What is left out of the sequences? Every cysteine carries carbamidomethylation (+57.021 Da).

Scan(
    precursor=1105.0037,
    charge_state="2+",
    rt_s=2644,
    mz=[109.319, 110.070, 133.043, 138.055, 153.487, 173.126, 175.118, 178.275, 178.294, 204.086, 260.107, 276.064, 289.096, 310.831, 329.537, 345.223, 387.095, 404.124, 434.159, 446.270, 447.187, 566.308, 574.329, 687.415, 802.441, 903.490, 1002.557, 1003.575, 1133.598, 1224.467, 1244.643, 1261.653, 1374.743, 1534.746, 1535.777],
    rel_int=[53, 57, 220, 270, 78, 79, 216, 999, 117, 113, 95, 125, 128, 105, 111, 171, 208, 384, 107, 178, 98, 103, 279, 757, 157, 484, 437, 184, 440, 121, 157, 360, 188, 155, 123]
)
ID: GDVCQDCIQMVTDIQTAVR
Posterior probability: 99%
PTMs: only the fixed ones; Precursor mass error: -2.0 ppm; Matched intensity: 60%; Cleavages seen: 11 of 18; Source protein: Prosaposin (PSAP, P07602); Protein positions: 195-213; Organism: Homo sapiens; Observed mass: 2207.993 Da
Peak labels: 133.043 [imm. C(cam)] | 175.118 [y(1)] | 260.107 [VC internal] | 276.064 [DC internal] | 289.096 [CQ internal] | 345.223 [y(3)] | 404.124 [CQD internal] | 446.270 [y(4)] | 447.187 [MVTD internal] | 574.329 [y(5)] | 687.415 [y(6)] | 802.441 [y(7)] | 903.490 [y(8)] | 1002.557 [y(9)] | 1133.598 [y(10)] | 1261.653 [y(11)] | 1374.743 [y(12)]

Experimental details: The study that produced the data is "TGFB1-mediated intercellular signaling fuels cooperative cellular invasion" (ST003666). Organism(s): Homo sapiens. The study asks how leader and follower cell subpopulations, isolated from a collectively invading cancer cell population by image-guided selection (SaGA), communicate during cooperative invasion. Conditioned media from the two subpopulations were compared by label-free proteomics to define differences in their secreted proteins. Experimental condition: material: conditioned medium; strain: follower subpopulation. Protease: trypsin. Instrument: Thermo Orbitrap Fusion Lumos Tribrid (fragmentation by HCD).